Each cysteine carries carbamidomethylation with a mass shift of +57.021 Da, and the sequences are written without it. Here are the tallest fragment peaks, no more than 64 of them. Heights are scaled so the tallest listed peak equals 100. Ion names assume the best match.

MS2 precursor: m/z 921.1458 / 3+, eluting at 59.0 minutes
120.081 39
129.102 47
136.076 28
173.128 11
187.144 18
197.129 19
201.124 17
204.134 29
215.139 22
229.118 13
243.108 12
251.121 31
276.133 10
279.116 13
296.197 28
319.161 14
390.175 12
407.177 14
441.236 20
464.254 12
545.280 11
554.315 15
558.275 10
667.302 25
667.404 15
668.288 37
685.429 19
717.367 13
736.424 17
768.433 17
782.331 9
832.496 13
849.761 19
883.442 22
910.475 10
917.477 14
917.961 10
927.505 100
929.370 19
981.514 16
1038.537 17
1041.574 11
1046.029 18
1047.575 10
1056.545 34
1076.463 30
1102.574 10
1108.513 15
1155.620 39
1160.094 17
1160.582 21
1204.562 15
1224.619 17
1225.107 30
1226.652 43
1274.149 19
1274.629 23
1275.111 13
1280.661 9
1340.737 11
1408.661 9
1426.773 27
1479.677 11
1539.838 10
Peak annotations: {"y4": 545.280, "y6": 717.367, "y8": 927.505, "y8++": 464.254, "y9": 1056.545, "y10": 1155.620, "y11": 1226.652, "y13": 1426.773, "y14": 1539.838, "b2": 279.116, "b3": 407.177, "b5": 668.288, "b9": 1108.513, "y1-H2O": 129.102, "y8-NH3": 910.475, "y9-H2O": 1038.537, "b10-NH3": 1204.562, "a2": 251.121, "FQN internal": 390.175, "PTEL internal": 441.236, "PTELL internal": 554.315, "PTELLL internal": 667.404, "Imm-F": 120.081}
Candidate: MFQNFPTELLLSLAVEPLTANFHK picked at isotope +1 - 0.80; alternatively MFQN(+0.98)FPTELLLSLAVEPLTANFHK - 0.10
The extra dalton could be deamidation or an isotope peak.
Source protein: Gamma-glutamyl hydrolase (GGH, Q92820)
Protein positions: 173-196
Observed mass: 2760.416 Da (M+1 peak)

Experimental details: Taxon: Homo sapiens. Enzyme used for proteolysis: trypsin. Fragmented using HCD.